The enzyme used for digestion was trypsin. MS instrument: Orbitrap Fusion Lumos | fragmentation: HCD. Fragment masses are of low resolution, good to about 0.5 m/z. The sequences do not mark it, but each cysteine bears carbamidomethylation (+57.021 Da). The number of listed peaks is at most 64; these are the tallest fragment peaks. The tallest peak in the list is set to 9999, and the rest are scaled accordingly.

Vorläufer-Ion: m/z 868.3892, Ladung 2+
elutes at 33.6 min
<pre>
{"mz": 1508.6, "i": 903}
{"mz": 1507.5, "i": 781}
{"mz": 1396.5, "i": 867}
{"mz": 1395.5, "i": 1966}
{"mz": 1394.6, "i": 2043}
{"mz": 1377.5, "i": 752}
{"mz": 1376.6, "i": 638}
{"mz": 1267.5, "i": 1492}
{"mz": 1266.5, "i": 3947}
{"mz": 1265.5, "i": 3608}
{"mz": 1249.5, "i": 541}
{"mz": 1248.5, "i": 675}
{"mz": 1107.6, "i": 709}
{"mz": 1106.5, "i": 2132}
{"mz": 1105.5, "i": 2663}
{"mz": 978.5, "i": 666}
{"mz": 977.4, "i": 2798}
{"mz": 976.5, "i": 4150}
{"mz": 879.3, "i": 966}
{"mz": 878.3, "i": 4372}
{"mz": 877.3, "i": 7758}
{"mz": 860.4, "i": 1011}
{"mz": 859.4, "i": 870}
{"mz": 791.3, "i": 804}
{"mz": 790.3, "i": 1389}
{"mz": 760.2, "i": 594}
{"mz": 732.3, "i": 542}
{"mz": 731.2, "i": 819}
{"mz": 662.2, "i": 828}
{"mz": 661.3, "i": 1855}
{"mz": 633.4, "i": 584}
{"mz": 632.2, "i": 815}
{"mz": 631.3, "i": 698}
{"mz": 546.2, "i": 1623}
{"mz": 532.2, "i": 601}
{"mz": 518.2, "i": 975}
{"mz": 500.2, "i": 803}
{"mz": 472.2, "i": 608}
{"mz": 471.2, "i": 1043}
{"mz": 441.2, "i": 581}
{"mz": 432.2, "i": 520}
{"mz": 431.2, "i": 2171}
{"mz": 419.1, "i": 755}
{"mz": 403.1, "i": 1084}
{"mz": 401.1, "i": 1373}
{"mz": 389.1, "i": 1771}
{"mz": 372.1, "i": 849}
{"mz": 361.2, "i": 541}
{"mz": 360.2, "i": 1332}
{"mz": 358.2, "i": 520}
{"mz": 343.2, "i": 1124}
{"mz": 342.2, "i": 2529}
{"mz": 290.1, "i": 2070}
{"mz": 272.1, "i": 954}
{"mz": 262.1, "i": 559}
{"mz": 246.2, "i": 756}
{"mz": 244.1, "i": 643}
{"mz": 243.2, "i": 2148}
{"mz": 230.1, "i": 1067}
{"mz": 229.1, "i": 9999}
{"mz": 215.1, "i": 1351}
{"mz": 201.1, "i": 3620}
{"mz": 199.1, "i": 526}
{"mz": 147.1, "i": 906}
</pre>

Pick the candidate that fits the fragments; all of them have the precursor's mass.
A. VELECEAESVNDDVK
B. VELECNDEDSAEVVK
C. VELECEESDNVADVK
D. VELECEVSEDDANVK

D.

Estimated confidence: firm
Annotation: 147.1 y1, 201.1 a2, 229.1 b2, 246.2 y2, 342.2 b3, 360.2 y3, 431.2 y4, 432.2 y4 M+1, 471.2 b4, 546.2 y5, 631.3 b5, 661.3 y6, 662.2 y6 M+1, 760.2 b6, 790.3 y7, 791.3 y7 M+1, 877.3 y8, 878.3 y8 M+1, 976.5 y9, 977.4 y9 M+1, 1105.5 y10, 1106.5 y10 M+1, 1248.5 y11-NH3, 1249.5 y11-NH3 M+1, 1265.5 y11, 1377.5 y12-NH3, 1394.6 y12, 1395.5 y12 M+1, 1507.5 y13, 1508.6 y13 M+1